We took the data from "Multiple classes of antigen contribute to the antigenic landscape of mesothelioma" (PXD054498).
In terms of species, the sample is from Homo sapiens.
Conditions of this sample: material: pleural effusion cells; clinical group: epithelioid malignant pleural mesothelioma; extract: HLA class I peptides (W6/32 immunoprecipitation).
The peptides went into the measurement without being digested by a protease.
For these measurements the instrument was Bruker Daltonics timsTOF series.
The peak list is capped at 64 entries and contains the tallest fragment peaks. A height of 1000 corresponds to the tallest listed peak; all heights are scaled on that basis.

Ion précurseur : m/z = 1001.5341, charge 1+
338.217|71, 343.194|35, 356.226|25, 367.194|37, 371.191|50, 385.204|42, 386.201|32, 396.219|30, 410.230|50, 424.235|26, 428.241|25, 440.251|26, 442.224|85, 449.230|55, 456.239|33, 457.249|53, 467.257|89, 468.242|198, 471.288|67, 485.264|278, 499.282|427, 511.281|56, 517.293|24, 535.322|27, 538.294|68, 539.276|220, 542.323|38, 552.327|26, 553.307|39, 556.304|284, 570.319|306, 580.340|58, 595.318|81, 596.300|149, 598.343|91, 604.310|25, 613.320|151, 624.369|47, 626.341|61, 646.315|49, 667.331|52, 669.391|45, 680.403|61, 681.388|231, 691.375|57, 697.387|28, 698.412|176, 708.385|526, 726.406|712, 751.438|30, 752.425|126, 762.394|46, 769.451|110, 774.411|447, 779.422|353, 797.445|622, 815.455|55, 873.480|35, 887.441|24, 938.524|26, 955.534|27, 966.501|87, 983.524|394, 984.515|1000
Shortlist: {"QVKEAGIAW": 0.99}
Chemical formula: C46H72N12O13
Calculated monoisotopic mass: 1000.5342 Da
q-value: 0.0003
From protein: Integrator complex subunit 1 (INTS1, Q8N201)
Protein positions: 556-564
Protein's organism: Homo sapiens
Precursor neutral mass: 1000.527 Da
Assigned peaks: b3 356.226 | int(EAGI) 371.191 | int(KEAG) 386.201 | int(VKEA) 428.241 | b4-H2O 467.257 | b4-NH3 468.242 | b4 485.264 | b5-H2O 538.294 | b5-NH3 539.276 | b5 556.304 | b6-H2O 595.318 | b6-NH3 596.300 | b6 613.320 | y6 646.315 | a7 698.412 | b7-H2O 708.385 | b7 726.406 | a8 769.451 | y7 774.411 | b8-H2O 779.422 | b8 797.445 | y8 873.480 | precursor-H2O 983.524 | precursor-NH3 984.515